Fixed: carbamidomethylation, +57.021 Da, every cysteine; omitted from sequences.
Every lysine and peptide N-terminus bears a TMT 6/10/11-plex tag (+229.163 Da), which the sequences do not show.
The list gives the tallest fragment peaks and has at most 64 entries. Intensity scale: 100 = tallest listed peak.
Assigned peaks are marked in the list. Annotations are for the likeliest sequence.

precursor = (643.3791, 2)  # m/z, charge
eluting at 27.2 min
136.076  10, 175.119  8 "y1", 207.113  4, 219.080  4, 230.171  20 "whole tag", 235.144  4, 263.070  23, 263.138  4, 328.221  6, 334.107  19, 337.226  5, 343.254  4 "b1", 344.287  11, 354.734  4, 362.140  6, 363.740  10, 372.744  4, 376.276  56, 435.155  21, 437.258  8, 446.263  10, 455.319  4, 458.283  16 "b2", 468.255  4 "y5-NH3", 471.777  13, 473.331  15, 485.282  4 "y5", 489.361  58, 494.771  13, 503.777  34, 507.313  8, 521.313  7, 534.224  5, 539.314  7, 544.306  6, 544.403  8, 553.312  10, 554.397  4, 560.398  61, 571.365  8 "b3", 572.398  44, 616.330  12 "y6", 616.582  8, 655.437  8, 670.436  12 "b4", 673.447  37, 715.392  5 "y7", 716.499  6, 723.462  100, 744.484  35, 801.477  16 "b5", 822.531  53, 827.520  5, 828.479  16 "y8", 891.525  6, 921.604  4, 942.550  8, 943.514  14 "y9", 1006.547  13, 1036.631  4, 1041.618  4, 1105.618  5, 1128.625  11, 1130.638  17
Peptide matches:
1) LDIVMPAAAR [very likely]
PTMs: only the fixed ones; Molecular formula: C54[13C]4H101N14[15N]O15S; Monoisotopic mass: 1284.7427 Da; Precursor mass error: +0.7 ppm; Matched intensity: 14%; Cleavages seen: 6 of 9; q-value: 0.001; Neutral mass: 1284.744 Da

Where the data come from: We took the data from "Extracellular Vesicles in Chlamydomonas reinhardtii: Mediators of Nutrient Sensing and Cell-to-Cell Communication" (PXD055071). This sample is of Chlamydomonas reinhardtii origin. The study examines extracellular vesicles released by the green microalga Chlamydomonas reinhardtii at different growth stages and under nitrogen depletion. EV proteomes were compared across logarithmic growth, nitrogen depletion and plateau (stationary) stage cultures, each in triplicate. Proteins were proteolysed with trypsin. Fragmentation was carried out by HCD, with Orbitrap Fusion as the instrument.